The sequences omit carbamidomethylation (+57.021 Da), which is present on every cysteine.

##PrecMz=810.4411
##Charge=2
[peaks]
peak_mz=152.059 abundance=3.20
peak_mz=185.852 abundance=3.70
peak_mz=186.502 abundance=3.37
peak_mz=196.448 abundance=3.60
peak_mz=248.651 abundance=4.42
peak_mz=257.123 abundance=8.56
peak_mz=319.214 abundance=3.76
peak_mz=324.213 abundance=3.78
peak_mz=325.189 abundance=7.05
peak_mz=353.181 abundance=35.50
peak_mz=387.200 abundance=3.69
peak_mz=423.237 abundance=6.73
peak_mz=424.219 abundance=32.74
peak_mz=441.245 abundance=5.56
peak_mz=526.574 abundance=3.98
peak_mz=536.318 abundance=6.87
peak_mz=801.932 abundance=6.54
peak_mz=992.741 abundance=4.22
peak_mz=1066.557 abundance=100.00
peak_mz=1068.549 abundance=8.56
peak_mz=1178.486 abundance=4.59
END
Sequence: QQIAIPSDGIAEIHK, toss-up
Measured neutral mass: 1618.868 Da
Identified fragments: 1066.56 = y10, 353.18 = b3-NH3, 424.22 = b4-NH3, 257.12 = b2, 536.32 = b5-H2O, 423.24 = b4-H2O, 801.93 = precursor-NH3²⁺, 441.25 = b4

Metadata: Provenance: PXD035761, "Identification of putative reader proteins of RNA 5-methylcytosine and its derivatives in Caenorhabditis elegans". Organism(s): Caenorhabditis elegans. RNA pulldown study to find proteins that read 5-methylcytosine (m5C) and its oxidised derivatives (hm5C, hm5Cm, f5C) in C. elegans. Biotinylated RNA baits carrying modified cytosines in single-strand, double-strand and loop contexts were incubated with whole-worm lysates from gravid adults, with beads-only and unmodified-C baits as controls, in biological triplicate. The sample: material: whole worm lysate, RNA bait pulldown; time: gravid adult; medium: NGM plates with E. coli HB101. Proteins were subjected to digestion with trypsin. Instrument | Q Exactive. Charge deconvolution was applied to those fragments whose charge was readable.